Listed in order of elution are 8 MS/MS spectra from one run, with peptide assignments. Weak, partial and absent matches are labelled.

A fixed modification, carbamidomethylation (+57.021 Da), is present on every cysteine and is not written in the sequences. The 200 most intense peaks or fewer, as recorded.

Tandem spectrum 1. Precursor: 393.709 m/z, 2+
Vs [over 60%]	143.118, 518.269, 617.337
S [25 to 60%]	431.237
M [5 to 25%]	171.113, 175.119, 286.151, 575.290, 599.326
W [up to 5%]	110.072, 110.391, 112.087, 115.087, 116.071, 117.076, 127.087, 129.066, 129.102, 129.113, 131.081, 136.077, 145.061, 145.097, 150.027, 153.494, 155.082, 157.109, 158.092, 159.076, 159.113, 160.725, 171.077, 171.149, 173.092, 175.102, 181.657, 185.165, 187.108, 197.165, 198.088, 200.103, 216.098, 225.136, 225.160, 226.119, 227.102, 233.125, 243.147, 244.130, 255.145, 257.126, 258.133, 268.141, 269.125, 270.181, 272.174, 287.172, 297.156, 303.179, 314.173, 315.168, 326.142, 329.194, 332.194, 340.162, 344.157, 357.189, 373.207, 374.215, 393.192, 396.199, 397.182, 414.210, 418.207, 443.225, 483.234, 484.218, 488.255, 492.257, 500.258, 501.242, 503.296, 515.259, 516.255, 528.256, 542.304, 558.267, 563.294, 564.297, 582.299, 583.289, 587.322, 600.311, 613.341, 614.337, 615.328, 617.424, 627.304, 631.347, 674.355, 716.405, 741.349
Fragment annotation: none made
Leading candidate: no peptide assigned
Neutral mass: 785.403 Da
Seems to contain ions of: AVVSGAQR [z=2] - b2 171.113, y1 175.119, b3 270.181, y2 303.179, y3 374.215, y4 431.237, y5 518.269, y6 617.337, y7 716.405

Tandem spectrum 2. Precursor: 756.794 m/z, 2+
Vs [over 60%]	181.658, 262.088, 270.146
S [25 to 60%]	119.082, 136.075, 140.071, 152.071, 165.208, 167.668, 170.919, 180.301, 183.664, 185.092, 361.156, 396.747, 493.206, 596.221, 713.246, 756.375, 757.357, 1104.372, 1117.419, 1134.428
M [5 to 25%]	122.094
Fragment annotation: none made
Leading candidate: no reliable match
Neutral mass: 1511.573 Da

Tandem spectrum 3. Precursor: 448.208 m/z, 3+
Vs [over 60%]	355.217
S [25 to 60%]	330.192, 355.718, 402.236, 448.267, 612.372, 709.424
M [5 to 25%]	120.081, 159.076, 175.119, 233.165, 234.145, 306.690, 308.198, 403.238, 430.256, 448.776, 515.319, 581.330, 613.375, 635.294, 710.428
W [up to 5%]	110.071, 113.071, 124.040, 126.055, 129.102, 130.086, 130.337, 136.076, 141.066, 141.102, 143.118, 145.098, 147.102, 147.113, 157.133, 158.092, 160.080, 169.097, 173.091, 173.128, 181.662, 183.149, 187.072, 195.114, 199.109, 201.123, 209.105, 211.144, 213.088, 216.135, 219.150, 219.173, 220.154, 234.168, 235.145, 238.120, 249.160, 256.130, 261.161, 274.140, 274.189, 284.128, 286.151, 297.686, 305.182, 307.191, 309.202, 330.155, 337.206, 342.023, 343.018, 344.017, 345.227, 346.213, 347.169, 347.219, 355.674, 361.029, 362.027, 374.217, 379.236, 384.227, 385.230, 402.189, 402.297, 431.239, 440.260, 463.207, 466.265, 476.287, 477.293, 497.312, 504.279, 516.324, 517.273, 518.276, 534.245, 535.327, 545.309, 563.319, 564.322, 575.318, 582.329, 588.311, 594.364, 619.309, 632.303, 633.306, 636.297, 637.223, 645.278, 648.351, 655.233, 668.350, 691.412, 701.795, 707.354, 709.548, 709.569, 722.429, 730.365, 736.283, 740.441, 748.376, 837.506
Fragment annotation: none made
Leading candidate: no confident match
Neutral mass: 1341.602 Da
Seems to contain ions of: DAPPLPASK [z=2] - y1 147.113, b2 187.072, y2 234.145, y3 305.182, y4 402.236, y5 515.319, y6 612.372, y7 709.424

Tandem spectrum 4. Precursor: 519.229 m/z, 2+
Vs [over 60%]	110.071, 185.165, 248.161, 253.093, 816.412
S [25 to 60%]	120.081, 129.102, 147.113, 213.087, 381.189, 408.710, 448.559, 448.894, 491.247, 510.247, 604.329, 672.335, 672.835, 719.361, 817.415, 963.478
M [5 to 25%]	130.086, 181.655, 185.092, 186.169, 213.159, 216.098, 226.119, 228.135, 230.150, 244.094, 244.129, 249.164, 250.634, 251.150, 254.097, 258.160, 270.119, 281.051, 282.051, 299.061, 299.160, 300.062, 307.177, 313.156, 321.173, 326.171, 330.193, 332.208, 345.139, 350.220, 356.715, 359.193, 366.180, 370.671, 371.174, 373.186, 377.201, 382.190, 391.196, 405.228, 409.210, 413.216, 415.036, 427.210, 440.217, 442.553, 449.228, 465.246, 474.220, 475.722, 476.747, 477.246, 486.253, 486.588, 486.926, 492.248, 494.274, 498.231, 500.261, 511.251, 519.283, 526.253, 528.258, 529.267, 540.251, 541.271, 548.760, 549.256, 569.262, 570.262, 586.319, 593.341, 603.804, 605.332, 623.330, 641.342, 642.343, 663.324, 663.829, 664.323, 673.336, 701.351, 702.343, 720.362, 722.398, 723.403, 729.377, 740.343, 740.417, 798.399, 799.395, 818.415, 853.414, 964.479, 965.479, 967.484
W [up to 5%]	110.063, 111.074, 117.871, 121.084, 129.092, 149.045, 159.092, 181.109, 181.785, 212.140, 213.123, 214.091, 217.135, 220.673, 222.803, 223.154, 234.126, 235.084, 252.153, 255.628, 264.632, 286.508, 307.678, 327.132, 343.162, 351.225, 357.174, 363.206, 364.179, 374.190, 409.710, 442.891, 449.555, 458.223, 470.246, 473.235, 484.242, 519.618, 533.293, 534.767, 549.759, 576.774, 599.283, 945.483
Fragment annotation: none made
Leading candidate: none found
Neutral mass: 1036.443 Da
Seems to contain ions of: VLHDKFPDLNETK [z=3] - y1 147.113, b2 213.159, y2 248.161, b3 350.220, y3 377.201, b4 465.246, y4 491.247, b5 593.341, y5 604.329, y6 719.361, y7 816.412, y8 963.478

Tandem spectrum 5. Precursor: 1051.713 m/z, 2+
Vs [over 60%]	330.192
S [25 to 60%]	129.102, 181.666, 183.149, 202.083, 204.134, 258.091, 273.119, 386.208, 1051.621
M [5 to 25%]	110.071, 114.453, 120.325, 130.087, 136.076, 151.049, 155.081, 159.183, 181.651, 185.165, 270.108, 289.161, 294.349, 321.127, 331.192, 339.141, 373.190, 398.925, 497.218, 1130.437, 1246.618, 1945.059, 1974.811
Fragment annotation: none made
Leading candidate: not identified
Neutral mass: 2101.411 Da

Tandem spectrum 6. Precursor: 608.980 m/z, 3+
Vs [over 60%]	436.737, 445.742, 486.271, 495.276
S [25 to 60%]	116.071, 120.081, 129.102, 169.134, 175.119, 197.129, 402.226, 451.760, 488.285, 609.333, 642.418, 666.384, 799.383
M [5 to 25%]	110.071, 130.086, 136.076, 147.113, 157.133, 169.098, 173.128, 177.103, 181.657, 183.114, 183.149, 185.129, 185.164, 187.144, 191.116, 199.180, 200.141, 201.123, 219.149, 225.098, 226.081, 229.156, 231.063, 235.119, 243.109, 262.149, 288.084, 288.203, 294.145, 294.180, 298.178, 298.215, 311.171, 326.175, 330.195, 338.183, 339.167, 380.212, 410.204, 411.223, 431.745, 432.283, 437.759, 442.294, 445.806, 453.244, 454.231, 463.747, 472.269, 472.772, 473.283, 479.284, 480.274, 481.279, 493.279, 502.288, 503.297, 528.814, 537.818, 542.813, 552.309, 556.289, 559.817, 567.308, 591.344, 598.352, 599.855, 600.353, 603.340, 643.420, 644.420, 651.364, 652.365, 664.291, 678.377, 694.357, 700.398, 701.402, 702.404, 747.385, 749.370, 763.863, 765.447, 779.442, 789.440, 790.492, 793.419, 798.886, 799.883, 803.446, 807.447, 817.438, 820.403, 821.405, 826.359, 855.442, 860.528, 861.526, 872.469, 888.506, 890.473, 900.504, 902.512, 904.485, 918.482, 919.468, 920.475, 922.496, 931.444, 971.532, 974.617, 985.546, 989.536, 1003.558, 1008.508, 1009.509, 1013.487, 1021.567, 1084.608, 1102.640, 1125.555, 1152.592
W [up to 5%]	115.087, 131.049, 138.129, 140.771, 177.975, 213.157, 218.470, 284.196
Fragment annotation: none made
Leading candidate: unidentified
Neutral mass: 1823.918 Da

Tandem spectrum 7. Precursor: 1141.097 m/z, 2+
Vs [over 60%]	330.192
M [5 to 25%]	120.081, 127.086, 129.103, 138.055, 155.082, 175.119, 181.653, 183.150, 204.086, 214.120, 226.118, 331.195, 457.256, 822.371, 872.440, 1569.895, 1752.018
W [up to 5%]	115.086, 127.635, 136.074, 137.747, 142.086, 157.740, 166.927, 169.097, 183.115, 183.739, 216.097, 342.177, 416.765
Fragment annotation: none made
Leading candidate: unassigned
Neutral mass: 2280.179 Da

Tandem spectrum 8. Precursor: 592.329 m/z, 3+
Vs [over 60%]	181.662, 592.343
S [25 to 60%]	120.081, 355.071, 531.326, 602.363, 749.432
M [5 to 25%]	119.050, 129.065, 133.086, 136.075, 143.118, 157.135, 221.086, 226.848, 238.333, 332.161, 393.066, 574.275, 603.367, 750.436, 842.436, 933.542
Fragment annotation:
y5	531.326
y6	602.363
y7	749.432
int. AG	129.065
immonium F	120.081
y6 isotope	603.367
y7 isotope	750.436
Leading candidate: ASQEAELLALFAGSVLR (good, 90%)
Matched intensity: 38%
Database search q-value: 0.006
From protein: Sensor protein KdpD (kdpD, P9WGL3)
Taxon: Mycobacterium tuberculosis
Neutral mass: 1773.965 Da
Stretches of unproven order: A1-L10, G13-R17

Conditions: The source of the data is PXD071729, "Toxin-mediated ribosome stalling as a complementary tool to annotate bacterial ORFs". Taxonomy: Mycobacterium tuberculosis H37Rv. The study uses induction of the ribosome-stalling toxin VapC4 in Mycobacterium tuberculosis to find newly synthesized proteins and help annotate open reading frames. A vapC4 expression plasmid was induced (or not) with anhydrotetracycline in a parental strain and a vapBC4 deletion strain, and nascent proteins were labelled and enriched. Digestion enzyme: trypsin. The experiment used Orbitrap Eclipse as its mass spectrometer.